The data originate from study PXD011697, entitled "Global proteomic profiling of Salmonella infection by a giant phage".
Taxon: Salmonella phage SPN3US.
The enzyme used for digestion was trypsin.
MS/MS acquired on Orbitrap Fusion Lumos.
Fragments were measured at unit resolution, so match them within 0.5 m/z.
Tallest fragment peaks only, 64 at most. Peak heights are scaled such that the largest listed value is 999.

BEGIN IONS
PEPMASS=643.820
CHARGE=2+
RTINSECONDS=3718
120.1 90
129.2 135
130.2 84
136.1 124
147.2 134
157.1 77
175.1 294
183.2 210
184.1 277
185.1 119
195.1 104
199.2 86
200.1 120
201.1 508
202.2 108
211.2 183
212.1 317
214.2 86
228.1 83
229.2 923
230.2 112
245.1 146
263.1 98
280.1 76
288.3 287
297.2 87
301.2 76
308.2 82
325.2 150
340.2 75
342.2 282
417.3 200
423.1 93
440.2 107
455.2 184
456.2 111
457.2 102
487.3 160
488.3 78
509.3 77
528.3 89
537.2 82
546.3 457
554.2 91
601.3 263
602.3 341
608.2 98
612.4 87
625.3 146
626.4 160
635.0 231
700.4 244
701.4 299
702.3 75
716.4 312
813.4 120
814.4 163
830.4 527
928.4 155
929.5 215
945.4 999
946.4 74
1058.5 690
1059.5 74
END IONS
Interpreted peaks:
175.1 → y1 +R
288.3 → y2 +L
417.3 → y3 +E
546.3 → y4 +E
716.4 → y6 +AV
830.4 → y7 +N
945.4 → y8 +D
1058.5 → y9 +L
229.2 → b2 +NN
342.2 → b3 +L
457.2 → b4 +D
157.1 → y1-H2O
813.4 → y7-NH3
928.4 → y8-NH3
211.2 → b2-H2O
212.1 → b2-NH3
325.2 → b3-NH3
440.2 → b4-NH3
554.2 → b5-NH3
625.3 → b6-NH3
201.1 → a2
635.0 → precursor-H2O^2
946.4 → y8 isotope
1059.5 → y9 isotope
ID: NNLDNAVEELR (99%)
Mods: none; Theoretical neutral mass: 1285.6262 Da; Bonds covered: 8 of 10; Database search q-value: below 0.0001; Observed mass: 1285.625 Da; Order not fixed by the main ion series: A6-V7